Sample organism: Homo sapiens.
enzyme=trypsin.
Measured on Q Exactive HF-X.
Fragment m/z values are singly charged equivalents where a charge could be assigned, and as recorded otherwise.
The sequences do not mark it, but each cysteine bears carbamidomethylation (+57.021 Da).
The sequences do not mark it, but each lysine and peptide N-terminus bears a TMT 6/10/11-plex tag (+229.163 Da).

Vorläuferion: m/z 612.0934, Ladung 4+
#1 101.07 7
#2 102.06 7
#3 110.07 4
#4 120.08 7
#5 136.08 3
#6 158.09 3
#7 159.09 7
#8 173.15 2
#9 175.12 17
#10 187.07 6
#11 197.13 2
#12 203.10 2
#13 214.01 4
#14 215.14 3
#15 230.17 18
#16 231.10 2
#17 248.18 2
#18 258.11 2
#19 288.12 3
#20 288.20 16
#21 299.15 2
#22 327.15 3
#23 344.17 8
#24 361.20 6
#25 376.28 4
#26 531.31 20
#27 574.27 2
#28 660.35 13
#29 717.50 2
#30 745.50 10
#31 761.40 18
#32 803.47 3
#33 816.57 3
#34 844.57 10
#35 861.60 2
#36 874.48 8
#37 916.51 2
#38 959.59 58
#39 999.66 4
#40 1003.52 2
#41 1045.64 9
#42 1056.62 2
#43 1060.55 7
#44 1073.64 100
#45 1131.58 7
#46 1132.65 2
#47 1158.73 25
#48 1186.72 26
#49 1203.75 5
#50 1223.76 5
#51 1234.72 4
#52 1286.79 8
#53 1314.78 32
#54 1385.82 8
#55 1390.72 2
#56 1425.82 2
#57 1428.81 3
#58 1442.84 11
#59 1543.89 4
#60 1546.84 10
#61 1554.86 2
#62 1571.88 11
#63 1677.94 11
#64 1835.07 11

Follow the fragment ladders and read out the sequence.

The 4+ precursor ion, m/z 612.0934, has neutral mass 2444.344 Da.

Reading from the C-terminal end, the y series starts at water plus a proton (19.018):
y1 175.12: +156.10 = R
y2 361.20: +186.08 = W
y4 531.31: +170.11 = a gap that could be A + V, or G + L/I
y5 660.35: +129.04 = E
y6 761.40: +101.05 = T
y7 874.48: +113.08 = L/I
y8 1003.52: +129.04 = E
y9 1060.55: +57.03 = G
y10 1131.58: +71.03 = A
From the last y ion to the intact peptide (MH+): 1313.77 = an open gap

b series (read from the N-terminus; start 1.007, a proton):
b ion 745.50: +744.49 = an open gap
b ion 844.57: +99.07 = V
b ion 959.59: +115.02 = D
b ion 1073.64: +114.05 = N
b ion 1186.72: +113.08 = L/I
b ion 1314.78: +128.06 = Q
b ion 1385.82: +71.04 = A
b ion 1442.84: +57.02 = G
b ion 1571.88: +129.04 = E

From these steps alone: {744.49}VDNLQAGELTE{170.11}WR. L = Leu or Ile.

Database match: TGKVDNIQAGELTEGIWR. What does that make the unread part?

744.49 = [TMT6plex]-TGK[TMT6plex] (calculated 744.490)
170.11 = GI (calculated 170.106)
Total: 2444.343 Da calculated, 2444.344 Da from the precursor.

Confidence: near certain
Peaks accounted for: 101.07 is imm(Q) | 102.06 is imm(E) | 158.09 is y1-NH3+ | 159.09 is imm(W) | 175.12 is y1+ | 187.07 is int. GE | 197.13 is int. LT-H2O | 203.10 is int. TE-CO | 215.14 is int. LT | 230.17 is whole tag | 231.10 is int. TE | 258.11 is int. AGE | 288.12 is int. TEG | 344.17 is y2-NH3+ | 361.20 is y2+ | 531.31 is y4+ | 660.35 is y5+ | 717.50 is a3+ | 745.50 is b3+ | 761.40 is y6+ | 816.57 is a4+ | 844.57 is b4+ | 874.48 is y7+ | 959.59 is b5+ | 1003.52 is y8+ | 1045.64 is a6+ | 1056.62 is b6-NH3+ | 1060.55 is y9+ | 1073.64 is b6+ | 1131.58 is y10+ | 1158.73 is a7+ | 1186.72 is b7+ | 1286.79 is a8+ | 1314.78 is b8+ | 1385.82 is b9+ | 1425.82 is b10-NH3+ | 1442.84 is b10+ | 1543.89 is a11+ | 1554.86 is b11-NH3+ | 1571.88 is b11+